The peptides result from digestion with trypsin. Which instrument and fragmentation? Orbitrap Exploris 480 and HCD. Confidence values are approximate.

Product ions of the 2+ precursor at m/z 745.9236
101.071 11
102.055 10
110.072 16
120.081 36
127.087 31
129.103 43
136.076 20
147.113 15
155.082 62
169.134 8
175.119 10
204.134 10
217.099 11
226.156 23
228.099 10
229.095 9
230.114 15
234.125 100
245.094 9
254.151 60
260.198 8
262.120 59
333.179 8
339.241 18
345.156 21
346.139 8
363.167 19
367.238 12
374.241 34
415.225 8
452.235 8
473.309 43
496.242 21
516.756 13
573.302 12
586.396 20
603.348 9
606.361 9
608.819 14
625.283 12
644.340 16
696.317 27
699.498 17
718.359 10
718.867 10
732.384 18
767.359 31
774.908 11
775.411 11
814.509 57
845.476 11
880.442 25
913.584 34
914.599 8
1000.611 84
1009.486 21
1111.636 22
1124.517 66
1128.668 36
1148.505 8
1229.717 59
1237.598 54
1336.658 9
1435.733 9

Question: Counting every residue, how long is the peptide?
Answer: Residue count: 13.

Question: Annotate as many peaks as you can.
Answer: {"147.113": "y1 +K", "260.198": "y2 +L", "374.241": "y3 +N", "473.309": "y4 +V", "586.396": "y5 +I", "814.509": "y7 +DL", "913.584": "y8 +V", "1000.611": "y9 +S", "1128.668": "y10 +Q", "1229.717": "y11 +T", "262.120": "b2 +NF", "363.167": "b3 +T", "129.103": "y1-H2O", "1111.636": "y10-NH3", "606.361": "y11-H2O++", "245.094": "b2-NH3", "345.156": "b3-H2O", "346.139": "b3-NH3", "234.125": "a2", "230.114": "internal TQ", "101.071": "Q immonium", "120.081": "F immonium"}

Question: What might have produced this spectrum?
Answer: NFTQSVDLIVNLK
Confidence: very high, 99%